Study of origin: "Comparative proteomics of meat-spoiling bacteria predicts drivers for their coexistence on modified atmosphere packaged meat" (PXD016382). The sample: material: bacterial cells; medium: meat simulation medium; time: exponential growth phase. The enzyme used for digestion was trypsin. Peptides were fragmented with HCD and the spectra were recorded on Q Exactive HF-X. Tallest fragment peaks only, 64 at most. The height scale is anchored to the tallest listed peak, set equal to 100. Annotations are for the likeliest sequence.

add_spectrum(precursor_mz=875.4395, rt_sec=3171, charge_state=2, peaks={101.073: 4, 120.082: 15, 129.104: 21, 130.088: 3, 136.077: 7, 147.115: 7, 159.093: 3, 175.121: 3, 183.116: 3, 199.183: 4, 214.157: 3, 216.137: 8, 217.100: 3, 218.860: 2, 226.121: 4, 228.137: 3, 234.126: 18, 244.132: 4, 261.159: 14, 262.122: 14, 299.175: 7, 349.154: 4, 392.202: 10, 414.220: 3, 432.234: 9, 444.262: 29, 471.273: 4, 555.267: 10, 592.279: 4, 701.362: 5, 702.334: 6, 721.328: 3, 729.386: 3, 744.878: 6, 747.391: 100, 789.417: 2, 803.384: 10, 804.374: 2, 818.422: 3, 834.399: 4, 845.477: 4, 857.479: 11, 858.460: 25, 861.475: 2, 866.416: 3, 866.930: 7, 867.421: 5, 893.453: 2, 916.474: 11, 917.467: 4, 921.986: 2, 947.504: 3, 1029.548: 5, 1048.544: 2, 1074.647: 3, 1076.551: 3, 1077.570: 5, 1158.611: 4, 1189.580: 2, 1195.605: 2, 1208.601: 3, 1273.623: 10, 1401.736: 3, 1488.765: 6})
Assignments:
147.115 → y1
261.159 → y2
392.202 → y3
555.267 → y4
702.334 → y5
803.384 → y6
916.474 → y7
1029.548 → y8
1158.611 → y9
1273.623 → y10
1401.736 → y11
701.362 → y11^2
1488.765 → y12
744.878 → y12^2
818.422 → y13^2
262.122 → b2
349.154 → b3
592.279 → b5
721.328 → b6
834.399 → b7
947.504 → b8
1048.544 → b9
1195.605 → b10
129.104 → y1-18
130.088 → y1-17
244.132 → y2-17
234.126 → a2
866.416 → precursor-18^2
866.930 → precursor-17^2
120.082 → imm(F)
136.077 → imm(Y)
Putative IDs:
#1 NFSKDEILTFYMNK | 0.99
PTMs: none
Elemental formula: C80H120N18O24S
Calculated monoisotopic mass: 1748.8444 Da
Error: +11.5 ppm
Bonds covered: 13 of 13
Precursor neutral mass: 1748.864 Da